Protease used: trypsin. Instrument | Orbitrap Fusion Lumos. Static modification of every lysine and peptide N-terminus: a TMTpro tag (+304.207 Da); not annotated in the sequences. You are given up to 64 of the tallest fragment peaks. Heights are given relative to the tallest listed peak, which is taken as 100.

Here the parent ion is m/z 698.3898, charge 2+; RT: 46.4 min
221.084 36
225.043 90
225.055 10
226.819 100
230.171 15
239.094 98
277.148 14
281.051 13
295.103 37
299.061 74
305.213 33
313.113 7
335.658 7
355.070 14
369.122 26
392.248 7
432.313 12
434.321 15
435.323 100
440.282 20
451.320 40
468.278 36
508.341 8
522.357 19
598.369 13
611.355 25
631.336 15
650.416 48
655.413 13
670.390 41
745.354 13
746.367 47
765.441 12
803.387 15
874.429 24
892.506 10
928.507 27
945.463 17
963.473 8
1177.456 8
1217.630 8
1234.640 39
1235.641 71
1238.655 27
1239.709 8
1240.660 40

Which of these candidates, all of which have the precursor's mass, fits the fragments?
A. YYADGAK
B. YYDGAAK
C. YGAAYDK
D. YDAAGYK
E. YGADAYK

Option B. How many b and y ions does each candidate match? 8 for A, 11 for B, 4 for C, 4 for D and 4 for E.

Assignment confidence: very strong
Annotation:
305.213,intact tag
440.282,a(1)
451.320,y(1)
468.278,b(1)
522.357,y(2)
631.336,b(2)
650.416,y(4)
746.367,b(3)
765.441,y(5)
803.387,b(4)
874.429,b(5)
928.507,y(6)
945.463,b(6)